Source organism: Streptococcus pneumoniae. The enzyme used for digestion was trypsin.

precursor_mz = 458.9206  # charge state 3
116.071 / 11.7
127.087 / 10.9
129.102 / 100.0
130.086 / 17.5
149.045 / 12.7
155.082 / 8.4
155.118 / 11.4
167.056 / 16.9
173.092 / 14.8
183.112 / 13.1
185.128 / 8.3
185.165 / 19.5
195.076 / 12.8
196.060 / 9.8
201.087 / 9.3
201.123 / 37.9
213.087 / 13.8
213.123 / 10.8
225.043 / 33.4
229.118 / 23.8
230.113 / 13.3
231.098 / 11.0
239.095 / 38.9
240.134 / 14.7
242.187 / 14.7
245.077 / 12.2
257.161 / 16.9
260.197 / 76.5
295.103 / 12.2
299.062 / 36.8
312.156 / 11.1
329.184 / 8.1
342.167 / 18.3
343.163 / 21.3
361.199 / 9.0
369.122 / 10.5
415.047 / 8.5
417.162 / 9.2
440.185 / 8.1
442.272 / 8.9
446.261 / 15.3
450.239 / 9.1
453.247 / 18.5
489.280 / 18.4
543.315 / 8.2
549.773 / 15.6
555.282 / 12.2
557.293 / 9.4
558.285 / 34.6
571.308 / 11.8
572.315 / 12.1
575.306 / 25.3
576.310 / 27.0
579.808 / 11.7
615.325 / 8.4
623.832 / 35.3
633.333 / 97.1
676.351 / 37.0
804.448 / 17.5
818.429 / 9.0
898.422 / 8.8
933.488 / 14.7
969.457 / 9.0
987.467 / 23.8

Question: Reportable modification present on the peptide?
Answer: No, nothing to report.

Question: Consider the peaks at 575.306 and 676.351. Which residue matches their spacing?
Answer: Here the gap is 101.045, a match for threonine (T) with its residue mass of 101.048.

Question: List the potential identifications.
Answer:
#1 KAELEKTEADLK (confidence 99%)

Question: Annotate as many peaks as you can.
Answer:
  260.197 y2
  446.261 y4
  575.306 y5
  676.351 y6
  804.448 y7
  933.488 y8
  623.832 y11(2+)
  329.184 b3
  442.272 b4
  571.308 b5
  558.285 b10(2+)
  129.102 y1-H2O
  130.086 y1-NH3
  242.187 y2-H2O
  557.293 y5-H2O
  183.112 b2-NH3
  312.156 b3-NH3
  213.123 b4-NH3(2+)
  549.773 b10-NH3(2+)
  543.315 a5
  453.247 precursor-NH3(3+)
  417.162 int TEAD

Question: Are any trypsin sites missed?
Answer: The missed-cleavage count is 2, with no cut after K1 and K6.